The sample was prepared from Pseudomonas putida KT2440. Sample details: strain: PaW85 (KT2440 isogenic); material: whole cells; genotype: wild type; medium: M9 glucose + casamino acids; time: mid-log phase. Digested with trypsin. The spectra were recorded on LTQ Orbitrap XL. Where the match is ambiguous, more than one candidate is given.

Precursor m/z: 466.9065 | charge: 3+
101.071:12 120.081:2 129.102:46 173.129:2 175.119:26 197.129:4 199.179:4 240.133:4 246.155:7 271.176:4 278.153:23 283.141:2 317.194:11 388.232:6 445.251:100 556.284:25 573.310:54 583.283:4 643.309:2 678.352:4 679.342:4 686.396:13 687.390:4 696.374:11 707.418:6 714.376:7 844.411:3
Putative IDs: {"LEAGLAC(cam)AAPGAAAR": 0.90}
Modifications: carbamidomethylation on C7; Elemental formula: C58H99N19O19S; Monoisotopic mass: 1397.7085 Da; Bond coverage: 7 of 14; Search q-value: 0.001; Protein match: AraC family transcriptional regulator (E6B08_13445, A0A4D6X8P6); Species: Pseudomonas putida; Residues the ladder does not order: E2-A6, C7-P10
Fragment ions:
101.071 12 ?
120.081 2 ?
129.102 46 ?
173.129 2 ?
175.119 26 y1
197.129 4 ?
199.179 4 ?
240.133 4 int AAP
246.155 7 y2
271.176 4 ?
278.153 23 ?
283.141 2 ?
317.194 11 y3
388.232 6 y4
445.251 100 y5
556.284 25 ?
573.310 54 ?
583.283 4 ?
643.309 2 y14++
678.352 4 ?
679.342 4 ?
686.396 13 ?
687.390 4 ?
696.374 11 ?
707.418 6 ?
714.376 7 ?
844.411 3 y9